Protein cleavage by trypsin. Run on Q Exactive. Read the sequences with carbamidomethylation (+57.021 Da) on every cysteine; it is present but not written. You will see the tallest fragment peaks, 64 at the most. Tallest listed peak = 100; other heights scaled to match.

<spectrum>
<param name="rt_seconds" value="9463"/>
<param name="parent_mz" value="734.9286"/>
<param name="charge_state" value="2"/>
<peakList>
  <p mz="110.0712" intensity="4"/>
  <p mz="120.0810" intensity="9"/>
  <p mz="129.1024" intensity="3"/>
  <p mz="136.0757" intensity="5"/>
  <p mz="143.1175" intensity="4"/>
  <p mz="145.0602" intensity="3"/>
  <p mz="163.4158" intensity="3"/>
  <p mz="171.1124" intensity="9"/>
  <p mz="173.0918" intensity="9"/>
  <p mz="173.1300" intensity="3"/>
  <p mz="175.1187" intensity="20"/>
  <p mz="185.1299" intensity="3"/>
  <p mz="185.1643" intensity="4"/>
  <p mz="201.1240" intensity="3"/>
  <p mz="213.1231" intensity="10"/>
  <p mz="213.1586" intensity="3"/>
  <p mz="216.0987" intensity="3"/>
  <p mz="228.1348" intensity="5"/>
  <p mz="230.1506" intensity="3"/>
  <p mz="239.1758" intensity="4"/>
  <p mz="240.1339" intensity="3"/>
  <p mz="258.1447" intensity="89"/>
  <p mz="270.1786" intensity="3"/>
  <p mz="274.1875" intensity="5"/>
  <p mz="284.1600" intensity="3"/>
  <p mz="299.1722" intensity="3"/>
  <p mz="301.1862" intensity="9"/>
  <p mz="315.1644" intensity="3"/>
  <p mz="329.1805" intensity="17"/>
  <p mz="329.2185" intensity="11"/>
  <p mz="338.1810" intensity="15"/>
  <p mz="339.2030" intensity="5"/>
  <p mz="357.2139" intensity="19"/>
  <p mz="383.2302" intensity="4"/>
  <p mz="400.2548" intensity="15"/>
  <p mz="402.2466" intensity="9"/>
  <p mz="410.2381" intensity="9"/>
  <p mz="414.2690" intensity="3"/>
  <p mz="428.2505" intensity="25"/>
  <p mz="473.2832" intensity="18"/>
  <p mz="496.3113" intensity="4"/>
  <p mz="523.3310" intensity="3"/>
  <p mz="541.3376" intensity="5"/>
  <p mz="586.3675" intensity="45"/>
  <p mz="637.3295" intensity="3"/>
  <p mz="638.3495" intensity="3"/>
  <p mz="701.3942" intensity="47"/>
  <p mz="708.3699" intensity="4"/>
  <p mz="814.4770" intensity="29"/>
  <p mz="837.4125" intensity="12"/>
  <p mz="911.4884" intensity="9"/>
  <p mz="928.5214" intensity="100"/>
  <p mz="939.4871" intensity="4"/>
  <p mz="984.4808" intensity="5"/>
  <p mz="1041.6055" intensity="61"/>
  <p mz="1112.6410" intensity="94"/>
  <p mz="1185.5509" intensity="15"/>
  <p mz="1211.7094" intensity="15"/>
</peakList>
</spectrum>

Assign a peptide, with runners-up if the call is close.
  SGLVALNLDLAQVR: firm, 99%

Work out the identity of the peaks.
{"y1": 175.1187, "y2": 274.1875, "y3": 402.2466, "y4": 473.2832, "y5": 586.3675, "y6": 701.3942, "y7": 814.4770, "y8": 928.5214, "y9": 1041.6055, "y10": 1112.6410, "y11": 1211.7094, "b2": 145.0602, "b3": 258.1447, "b4": 357.2139, "b5": 428.2505, "b6": 541.3376, "y8-NH3": 911.4884, "b3-H2O": 240.1339, "b4-H2O": 339.2030, "b5-H2O": 410.2381, "b7-NH3": 638.3495, "a3": 230.1506, "a4": 329.2185, "a5": 400.2548, "int(GL-CO)": 143.1175, "int(GL)": 171.1124, "int(AL)": 185.1299, "int(LV-CO)": 185.1643, "int(LV)": 213.1586, "int(LN)": 228.1348, "int(ALN)": 299.1722}
Further peaks fit a co-eluting peptide: TALSNFEAALDYR, charge 2, m/z 735.86; its peaks: b2 173.0918, y2 338.1810, y5 637.3295, y6 708.3699, y7 837.4125, y8 984.4808, y10 1185.5509